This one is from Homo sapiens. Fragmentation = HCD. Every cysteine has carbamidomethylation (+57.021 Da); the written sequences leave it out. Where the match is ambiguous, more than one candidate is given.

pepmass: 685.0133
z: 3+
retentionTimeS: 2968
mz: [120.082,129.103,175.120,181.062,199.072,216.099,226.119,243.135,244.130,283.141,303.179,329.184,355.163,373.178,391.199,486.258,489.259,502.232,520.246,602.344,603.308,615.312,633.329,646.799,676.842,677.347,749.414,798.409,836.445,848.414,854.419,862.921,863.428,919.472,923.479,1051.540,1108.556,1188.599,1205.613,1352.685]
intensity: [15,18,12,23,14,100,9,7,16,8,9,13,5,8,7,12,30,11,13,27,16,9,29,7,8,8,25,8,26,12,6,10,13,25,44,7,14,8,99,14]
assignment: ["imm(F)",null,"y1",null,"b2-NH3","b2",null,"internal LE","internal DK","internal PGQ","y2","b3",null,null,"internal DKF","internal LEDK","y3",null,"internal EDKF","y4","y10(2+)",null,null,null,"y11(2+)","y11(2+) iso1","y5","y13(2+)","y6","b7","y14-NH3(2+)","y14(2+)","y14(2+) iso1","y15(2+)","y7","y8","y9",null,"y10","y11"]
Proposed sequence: SQLEDKFPGQSSFLWQR
Conf.: very high, 99%
Molecular formula: C93H137N25O28 | Theoretical neutral mass: 2052.0065 Da | Error: +5.6 ppm | Share of listed intensity explained: 83% | Protein match: Torsin-1A-interacting protein 2 (TOR1AIP2, Q8NFQ8) | Protein positions: 260-276 | Residues whose order the peaks leave open: S1-Q2, D5-K6